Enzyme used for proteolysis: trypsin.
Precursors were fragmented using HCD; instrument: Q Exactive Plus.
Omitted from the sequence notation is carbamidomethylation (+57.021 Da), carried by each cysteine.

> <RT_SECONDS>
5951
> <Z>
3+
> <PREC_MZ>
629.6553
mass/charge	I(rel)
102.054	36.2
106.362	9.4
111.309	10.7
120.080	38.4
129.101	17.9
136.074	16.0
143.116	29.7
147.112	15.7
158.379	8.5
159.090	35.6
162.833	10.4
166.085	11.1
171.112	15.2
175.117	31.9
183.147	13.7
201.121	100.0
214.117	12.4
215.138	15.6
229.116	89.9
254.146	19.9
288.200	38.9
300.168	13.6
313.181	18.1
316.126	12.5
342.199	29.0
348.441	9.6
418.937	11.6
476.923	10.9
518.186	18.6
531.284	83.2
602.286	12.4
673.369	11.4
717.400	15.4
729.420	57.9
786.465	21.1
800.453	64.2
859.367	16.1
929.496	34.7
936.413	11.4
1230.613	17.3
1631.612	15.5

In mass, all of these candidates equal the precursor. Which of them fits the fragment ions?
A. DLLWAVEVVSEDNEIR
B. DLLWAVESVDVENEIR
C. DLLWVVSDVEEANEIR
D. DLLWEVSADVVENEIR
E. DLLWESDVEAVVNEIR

E
Matched b and y ion counts: 5 for A, 5 for B, 5 for C, 6 for D and 10 for E.

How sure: 99%
Fragment annotation: 102.054 (imm(E)), 143.116 (AV-CO internal), 159.090 (imm(W)), 171.112 (AV internal), 175.117 (y1), 201.121 (a2), 214.117 (VN internal), 229.116 (b2), 288.200 (y2), 300.168 (LW internal), 313.181 (VVN internal), 316.126 (WE internal), 342.199 (b3), 518.186 (WESD internal), 531.284 (y4), 729.420 (y6), 800.453 (y7), 859.367 (b7), 929.496 (y8), 1230.613 (y11)